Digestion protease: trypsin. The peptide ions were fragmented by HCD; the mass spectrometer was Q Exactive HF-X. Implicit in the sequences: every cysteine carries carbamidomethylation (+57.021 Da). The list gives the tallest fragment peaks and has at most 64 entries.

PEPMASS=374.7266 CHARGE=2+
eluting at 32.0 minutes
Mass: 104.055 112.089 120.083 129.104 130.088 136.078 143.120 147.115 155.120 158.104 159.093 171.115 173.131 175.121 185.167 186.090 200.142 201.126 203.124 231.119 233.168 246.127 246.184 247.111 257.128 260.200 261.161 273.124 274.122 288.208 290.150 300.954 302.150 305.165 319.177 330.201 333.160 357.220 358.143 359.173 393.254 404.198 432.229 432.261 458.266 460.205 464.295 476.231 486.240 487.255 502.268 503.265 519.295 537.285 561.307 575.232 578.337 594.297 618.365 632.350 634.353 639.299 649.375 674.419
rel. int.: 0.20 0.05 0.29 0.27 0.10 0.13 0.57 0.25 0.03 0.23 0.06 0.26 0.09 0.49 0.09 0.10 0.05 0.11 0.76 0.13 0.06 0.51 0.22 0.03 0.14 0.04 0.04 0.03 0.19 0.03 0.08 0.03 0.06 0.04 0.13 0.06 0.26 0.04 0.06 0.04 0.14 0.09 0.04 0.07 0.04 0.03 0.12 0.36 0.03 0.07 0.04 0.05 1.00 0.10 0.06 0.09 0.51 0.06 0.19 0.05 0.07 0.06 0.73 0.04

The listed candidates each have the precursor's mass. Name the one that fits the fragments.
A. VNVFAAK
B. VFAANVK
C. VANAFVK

VANAFVK, option C.

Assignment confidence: confident, 99%
Identified fragments: 120.083 F immonium; 129.104 y1-H2O+; 130.088 y1-NH3+; 143.120 a2+; 147.115 y1+; 171.115 b2+; 246.184 y2+; 257.128 int ANA; 333.160 int NAF; 393.254 y3+; 404.198 int ANAF; 432.229 int NAFV; 464.295 y4+; 486.240 b5-NH3+; 503.265 b5+; 561.307 y5-NH3+; 578.337 y5+; 632.350 y6-NH3+; 649.375 y6+